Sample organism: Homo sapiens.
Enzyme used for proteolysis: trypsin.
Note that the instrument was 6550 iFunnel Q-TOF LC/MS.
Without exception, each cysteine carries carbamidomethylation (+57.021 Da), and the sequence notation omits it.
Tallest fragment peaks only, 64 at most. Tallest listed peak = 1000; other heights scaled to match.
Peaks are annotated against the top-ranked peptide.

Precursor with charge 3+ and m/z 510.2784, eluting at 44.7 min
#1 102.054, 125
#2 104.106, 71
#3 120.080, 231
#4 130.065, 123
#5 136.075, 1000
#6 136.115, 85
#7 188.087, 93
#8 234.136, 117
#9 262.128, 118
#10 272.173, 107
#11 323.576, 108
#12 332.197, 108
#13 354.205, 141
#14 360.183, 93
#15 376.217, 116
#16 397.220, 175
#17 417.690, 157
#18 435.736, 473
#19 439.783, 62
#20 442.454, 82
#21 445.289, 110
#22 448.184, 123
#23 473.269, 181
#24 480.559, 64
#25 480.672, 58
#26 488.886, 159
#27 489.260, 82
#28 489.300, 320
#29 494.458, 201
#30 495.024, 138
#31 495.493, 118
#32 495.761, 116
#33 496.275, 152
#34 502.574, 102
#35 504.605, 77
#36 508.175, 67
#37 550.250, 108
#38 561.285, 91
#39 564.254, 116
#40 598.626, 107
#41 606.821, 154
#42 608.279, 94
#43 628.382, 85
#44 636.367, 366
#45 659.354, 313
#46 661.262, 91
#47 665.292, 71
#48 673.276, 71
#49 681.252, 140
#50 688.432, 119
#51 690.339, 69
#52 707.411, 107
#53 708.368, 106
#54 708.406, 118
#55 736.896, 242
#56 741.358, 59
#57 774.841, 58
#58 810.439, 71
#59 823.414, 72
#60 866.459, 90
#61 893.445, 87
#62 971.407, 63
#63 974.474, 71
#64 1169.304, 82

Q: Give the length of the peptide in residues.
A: The peptide is 12 residues long.

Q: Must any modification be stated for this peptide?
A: Modifications to report: none.

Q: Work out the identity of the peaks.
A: 376.217: y3 +QTK, 489.300: y4 +L, 636.367: y5 +F, 707.411: y6 +A, 354.205: y6^2+, 435.736: y7^2+ +Y, 708.368: y11^2+, 397.220: b3 +IWP, 659.354: b5 +YV, 893.445: b7 +YA, 606.821: y10-17^2+, 272.173: a2, 504.605: precursor-17^3+, 332.197: internal AFL, 741.358: internal PYVYAF, 120.080: immonium F, 136.075: immonium Y

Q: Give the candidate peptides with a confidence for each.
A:
  IWPYVYAFLQTK, 99%

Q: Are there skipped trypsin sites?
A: No missed sites.